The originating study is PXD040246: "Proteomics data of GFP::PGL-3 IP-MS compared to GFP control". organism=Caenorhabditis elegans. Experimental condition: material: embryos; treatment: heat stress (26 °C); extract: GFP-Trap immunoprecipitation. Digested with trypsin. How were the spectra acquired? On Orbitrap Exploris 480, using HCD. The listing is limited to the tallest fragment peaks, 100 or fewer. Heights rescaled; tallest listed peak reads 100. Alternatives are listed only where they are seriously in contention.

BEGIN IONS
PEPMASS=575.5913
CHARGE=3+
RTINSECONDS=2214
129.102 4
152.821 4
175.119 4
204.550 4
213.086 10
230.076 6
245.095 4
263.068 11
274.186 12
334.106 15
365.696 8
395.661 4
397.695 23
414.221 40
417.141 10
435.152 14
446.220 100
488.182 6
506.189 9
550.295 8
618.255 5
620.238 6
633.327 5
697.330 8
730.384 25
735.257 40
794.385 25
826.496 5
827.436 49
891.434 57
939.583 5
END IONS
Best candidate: M[Oxidation]DATANDVPPM[Oxidation]FEVR (confident, 99%)
Elemental formula: C72H113N19O26S2
Error: -1.4 ppm
Share of listed intensity explained: 92%
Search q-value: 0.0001
Measured neutral mass: 1723.752 Da
Order taken from the database: M1-D2, F12-E13
Annotation: y1 at 175.119, int. ND at 230.076, int. PM[Oxidation] at 245.095, b2 at 263.068, y2 at 274.186, b3 at 334.106, y6-CH4SO++ at 365.696, y6++ at 397.695, y7-CH4SO++ at 414.221, b4-H2O at 417.141, b4 at 435.152, y7++ at 446.220, b5-H2O at 488.182, b5 at 506.189, y4 at 550.295, int. PPM[Oxidation]FE at 618.255, b6 at 620.238, y5 at 697.330, y6-CH4SO at 730.384, b7 at 735.257, y6 at 794.385, y7-CH4SO at 827.436, y7 at 891.434